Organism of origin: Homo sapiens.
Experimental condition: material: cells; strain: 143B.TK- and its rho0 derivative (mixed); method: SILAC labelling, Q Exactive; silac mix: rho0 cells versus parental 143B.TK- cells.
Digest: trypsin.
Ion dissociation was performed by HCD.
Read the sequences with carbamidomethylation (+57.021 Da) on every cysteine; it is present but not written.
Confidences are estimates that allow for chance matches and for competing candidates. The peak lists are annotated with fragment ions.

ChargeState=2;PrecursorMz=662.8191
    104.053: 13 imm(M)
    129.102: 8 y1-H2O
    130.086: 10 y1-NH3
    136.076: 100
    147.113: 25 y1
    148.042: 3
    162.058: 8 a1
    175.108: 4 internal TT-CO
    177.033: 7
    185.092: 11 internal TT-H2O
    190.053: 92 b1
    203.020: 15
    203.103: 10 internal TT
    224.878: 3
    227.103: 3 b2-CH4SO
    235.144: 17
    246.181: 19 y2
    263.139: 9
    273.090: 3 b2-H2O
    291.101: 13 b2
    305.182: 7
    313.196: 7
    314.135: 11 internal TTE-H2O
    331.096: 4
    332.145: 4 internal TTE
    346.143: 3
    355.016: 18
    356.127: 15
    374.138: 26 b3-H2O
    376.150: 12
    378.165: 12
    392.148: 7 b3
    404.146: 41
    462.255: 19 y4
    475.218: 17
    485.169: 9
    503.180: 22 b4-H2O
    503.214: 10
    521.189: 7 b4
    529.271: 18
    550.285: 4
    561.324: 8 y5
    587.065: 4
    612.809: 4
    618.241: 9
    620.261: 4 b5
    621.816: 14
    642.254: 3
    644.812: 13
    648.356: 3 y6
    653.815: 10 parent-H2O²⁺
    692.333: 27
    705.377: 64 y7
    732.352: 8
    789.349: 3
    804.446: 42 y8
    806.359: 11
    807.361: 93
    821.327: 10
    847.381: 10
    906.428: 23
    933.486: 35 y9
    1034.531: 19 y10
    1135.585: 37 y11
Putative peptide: [+42.0106]-M[+15.9949]TTEVGSVSEVK 99%
Modified residues: acetylation on the N-terminus and oxidation on M1
Share of listed intensity explained: 49%
Cleavages seen: 10 of 11
From protein: Band 4.1-like protein 2 (EPB41L2, O43491)
Position in protein: 1-12
Taxon: Homo sapiens
Residues the ladder does not order: S9-E10